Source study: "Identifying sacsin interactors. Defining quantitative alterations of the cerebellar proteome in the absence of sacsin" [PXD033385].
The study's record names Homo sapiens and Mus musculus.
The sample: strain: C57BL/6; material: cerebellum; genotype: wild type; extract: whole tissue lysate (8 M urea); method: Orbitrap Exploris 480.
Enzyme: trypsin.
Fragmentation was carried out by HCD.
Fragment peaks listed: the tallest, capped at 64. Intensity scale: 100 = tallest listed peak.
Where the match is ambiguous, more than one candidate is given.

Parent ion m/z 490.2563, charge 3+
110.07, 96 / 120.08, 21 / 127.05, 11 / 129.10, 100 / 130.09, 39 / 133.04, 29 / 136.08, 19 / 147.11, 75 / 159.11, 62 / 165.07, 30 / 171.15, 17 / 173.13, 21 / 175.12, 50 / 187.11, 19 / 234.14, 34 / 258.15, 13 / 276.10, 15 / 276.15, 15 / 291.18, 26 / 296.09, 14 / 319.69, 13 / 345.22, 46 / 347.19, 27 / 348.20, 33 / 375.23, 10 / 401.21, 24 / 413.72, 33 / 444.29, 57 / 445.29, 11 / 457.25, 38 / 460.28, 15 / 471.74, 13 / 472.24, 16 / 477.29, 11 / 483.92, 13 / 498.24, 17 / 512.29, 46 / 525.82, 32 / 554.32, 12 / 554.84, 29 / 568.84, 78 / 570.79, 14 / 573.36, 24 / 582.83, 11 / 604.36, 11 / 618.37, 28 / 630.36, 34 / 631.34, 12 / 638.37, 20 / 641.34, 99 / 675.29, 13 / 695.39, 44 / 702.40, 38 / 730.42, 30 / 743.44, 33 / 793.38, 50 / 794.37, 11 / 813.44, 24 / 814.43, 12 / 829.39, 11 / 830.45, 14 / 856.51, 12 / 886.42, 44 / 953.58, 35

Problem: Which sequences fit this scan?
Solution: C[Carbamidomethyl]GSGGPPIITKPER - very strong

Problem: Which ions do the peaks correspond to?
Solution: a1 at 133.04, y1 at 175.12, y3 at 401.21, y4-17 at 512.29, y9^2 at 525.82, y10^2 at 554.32, y11^2 at 582.83, y5 at 630.36, y6 at 743.44, y8 at 953.58

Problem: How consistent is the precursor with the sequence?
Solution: A theoretical m/z of 490.2574 puts the error at -2.3 ppm.

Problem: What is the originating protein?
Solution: Metabotropic glutamate receptor 4 (GRM4, Q14833, Homo sapiens), residues 136 to 149; number of other genes with the same peptide: 1.

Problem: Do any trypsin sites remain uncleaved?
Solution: There are none.